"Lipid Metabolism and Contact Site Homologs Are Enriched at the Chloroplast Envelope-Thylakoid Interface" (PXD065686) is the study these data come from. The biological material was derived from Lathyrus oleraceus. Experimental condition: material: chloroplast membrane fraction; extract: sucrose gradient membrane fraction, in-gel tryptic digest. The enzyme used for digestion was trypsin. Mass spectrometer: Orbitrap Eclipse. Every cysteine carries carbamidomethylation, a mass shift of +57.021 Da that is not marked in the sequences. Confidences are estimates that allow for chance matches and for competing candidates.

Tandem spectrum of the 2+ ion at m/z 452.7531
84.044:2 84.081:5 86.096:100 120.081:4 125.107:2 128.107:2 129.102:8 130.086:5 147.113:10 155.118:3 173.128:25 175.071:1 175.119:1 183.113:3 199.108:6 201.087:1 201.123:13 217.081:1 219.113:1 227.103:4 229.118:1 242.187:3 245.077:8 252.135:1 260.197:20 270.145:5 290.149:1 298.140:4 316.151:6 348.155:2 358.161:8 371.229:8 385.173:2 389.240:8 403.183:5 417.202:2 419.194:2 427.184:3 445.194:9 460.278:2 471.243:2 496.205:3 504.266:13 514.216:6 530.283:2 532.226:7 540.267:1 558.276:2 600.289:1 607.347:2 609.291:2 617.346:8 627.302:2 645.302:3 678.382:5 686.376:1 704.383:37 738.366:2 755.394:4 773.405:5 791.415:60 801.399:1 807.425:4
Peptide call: ISSLDELK
Assignment confidence: 99%
Chemical formula: C39H69N9O15 | Calculated mass: 903.4913 Da | Bond coverage: 7 of 7 | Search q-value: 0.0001 | Measured neutral mass: 903.492 Da
Assignments:
y1 +K	147.113
y2 +L	260.197
y3 +E	389.240
y4 +D	504.266
y5 +L	617.346
y6 +S	704.383
y7 +S	791.415
b2 +IS	201.123
b6	645.302
y1-H2O	129.102
y1-NH3	130.086
y2-H2O	242.187
y3-H2O	371.229
y6-H2O	686.376
y7-H2O	773.405
b2-H2O	183.113
b3-H2O	270.145
b6-H2O	627.302
a2	173.128
internal SS	175.071
internal DE-CO	217.081
internal LD	229.118
internal DE	245.077
internal SLD-H2O	298.140
internal SLD	316.151
internal LDE	358.161
internal SSLD	403.183
internal SLDE	445.194
internal LDEL	471.243
imm E-H2O	84.044
imm K-NH3	84.081
imm L/I	86.096